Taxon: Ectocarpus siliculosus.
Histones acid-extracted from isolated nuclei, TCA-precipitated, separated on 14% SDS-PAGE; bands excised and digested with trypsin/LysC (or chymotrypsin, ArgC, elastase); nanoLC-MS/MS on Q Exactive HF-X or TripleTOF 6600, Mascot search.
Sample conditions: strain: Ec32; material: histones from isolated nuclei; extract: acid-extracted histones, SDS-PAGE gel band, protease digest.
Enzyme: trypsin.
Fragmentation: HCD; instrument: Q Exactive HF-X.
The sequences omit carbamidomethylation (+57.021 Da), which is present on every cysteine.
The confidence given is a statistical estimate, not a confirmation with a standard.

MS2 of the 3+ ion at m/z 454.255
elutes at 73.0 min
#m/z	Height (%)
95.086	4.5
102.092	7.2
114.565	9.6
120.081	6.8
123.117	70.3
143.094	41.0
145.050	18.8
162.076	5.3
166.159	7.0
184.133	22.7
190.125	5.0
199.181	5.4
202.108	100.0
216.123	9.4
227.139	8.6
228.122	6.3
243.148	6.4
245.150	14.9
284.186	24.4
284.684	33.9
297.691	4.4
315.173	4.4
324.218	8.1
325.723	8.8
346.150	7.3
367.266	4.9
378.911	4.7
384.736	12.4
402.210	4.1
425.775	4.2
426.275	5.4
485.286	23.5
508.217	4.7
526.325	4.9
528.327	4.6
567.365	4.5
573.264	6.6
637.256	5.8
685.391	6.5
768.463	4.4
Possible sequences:
* LISLIAIEEGM[Oxidation]R: 0.60
What each peak is:
508.217  y4+
637.256  y5+
573.264  y5-CH4SO+
199.181  a2+